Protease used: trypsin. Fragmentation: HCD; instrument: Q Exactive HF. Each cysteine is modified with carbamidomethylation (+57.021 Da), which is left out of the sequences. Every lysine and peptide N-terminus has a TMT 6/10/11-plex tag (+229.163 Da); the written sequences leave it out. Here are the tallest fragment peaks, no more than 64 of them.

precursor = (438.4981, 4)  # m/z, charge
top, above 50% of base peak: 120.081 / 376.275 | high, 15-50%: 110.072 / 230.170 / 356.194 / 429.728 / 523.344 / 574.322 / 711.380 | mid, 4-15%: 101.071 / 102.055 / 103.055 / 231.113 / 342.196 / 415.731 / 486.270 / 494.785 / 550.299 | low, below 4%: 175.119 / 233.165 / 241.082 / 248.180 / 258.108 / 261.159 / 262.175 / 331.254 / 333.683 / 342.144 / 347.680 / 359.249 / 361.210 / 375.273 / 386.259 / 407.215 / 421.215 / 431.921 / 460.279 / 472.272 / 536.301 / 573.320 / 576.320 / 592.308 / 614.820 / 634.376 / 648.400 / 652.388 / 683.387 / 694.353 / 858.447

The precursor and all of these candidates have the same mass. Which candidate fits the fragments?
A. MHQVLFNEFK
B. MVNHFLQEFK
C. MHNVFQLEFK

Option B, MVNHFLQEFK.

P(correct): 99%
Interpreted peaks: [(120.081, "F immonium"), (376.275, "y1"), (356.194, "b4^2+"), (110.072, "H immonium"), (429.728, "b5^2+"), (574.322, "b3"), (523.344, "y2"), (230.170, "intact tag"), (711.380, "b4"), (486.270, "b6^2+"), (102.055, "E immonium"), (550.299, "b7^2+"), (101.071, "Q immonium"), (683.387, "a4"), (652.388, "y3"), (421.215, "b5-NH3^2+"), (361.210, "b1"), (233.165, "internal FL-CO"), (634.376, "y3-H2O"), (262.175, "y2^2+"), (614.820, "b8^2+"), (460.279, "b2"), (694.353, "b4-NH3"), (347.680, "b4-NH3^2+"), (858.447, "b5"), (359.249, "y1-NH3"), (258.108, "internal QE"), (261.159, "internal FL")]